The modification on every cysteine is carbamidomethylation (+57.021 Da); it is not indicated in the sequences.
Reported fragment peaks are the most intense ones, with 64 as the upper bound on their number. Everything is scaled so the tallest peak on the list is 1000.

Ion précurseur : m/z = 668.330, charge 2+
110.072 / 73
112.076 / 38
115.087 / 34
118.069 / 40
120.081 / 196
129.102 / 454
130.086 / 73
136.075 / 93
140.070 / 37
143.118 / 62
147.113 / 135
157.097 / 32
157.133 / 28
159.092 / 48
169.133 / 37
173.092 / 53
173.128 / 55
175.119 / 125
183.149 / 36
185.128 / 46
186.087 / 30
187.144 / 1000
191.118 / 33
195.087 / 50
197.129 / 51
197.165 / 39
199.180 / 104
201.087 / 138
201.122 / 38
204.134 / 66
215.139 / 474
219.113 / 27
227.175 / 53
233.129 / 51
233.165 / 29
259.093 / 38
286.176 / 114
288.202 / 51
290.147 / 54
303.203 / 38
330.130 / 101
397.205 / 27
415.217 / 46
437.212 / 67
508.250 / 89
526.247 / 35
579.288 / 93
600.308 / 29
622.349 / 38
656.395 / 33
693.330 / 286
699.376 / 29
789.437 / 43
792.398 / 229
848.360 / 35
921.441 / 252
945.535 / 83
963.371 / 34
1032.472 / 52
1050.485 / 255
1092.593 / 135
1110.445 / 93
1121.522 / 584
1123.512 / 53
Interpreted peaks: 120.081 immonium F | 157.133 int LA-CO | 173.092 int AE-CO | 185.128 int LA | 186.087 int NA | 187.144 a(2) | 191.118 int AF-CO | 197.129 b(2)-H2O | 201.087 int AE | 215.139 b(2) | 219.113 int AF | 259.093 int EE | 286.176 b(3) | 290.147 y(2) | 330.130 int AEE | 397.205 b(4)-H2O | 415.217 b(4) | 437.212 y(3) | 508.250 y(4) | 526.247 b(5)-H2O | 579.288 y(5) | 693.330 y(6) | 792.398 y(7) | 921.441 y(8) | 1032.472 y(9)-H2O | 1050.485 y(9) | 1121.522 y(10)
Sequence: TLAEEVNAAFRD
Estimated confidence: 99%
Chemical formula: C57H90N16O21; Calculated mass: 1334.6466 Da; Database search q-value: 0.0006; Protein's organism: Brachypodium distachyon; Measured neutral mass: 1334.645 Da; Peptide ends: one end was not made by the enzyme; Order not shown by the fragments: T1-L2, R11-D12

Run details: Taxonomy: Brachypodium distachyon. Recorded for this sample: material: leaf; health: healthy; extract: co-immunoprecipitation eluate, in-gel trypsin digest. Proteins were proteolysed with trypsin. Instrument | Q Exactive HF. These are deconvoluted peaks, so an ion of higher charge, the precursor included, can appear at its 1+ m/z.